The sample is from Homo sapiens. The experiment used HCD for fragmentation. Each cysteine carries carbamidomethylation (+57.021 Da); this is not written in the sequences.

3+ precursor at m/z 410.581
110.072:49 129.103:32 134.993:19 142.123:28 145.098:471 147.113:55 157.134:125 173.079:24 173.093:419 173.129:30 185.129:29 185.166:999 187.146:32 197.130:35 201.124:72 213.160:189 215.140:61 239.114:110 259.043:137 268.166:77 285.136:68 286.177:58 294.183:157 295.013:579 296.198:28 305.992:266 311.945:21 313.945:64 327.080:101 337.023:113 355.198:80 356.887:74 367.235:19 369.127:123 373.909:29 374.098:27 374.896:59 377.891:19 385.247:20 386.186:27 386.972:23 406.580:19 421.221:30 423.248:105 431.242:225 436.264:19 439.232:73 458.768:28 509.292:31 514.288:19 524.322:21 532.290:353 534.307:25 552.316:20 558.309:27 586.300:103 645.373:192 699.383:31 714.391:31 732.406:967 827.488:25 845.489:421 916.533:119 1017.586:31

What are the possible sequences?
VITAISITHFK (confidence 99%)

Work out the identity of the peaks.
110.07 is imm. H | 129.10 is y1-H2O | 145.10 is int(TA-CO) | 147.11 is y1 | 157.13 is int(AI-CO) | 173.09 is int(TA) | 173.13 is int(IS-CO) | 185.13 is int(AI) | 185.17 is a2 | 187.15 is int(IT-CO) | 197.13 is int(IT-H2O) | 201.12 is int(IS) | 213.16 is b2 | 215.14 is int(IT) | 239.11 is int(TH) | 268.17 is int(ITA-H2O) | 285.14 is int(HF) | 286.18 is int(ITA) | 294.18 is y2 | 296.20 is b3-H2O | 367.24 is b4-H2O | 385.25 is b4 | 386.19 is int(THF) | 423.25 is y7 2+ | 431.24 is y3 | 439.23 is int(SITH) | 458.77 is y8 2+ | 509.29 is y9 2+ | 532.29 is y4 | 645.37 is y5 | 714.39 is y6-H2O | 732.41 is y6 | 827.49 is y7-H2O | 845.49 is y7 | 916.53 is y8 | 1017.59 is y9

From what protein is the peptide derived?
Sorting nexin-27 (SNX27, Q96L92), residues 442 to 452.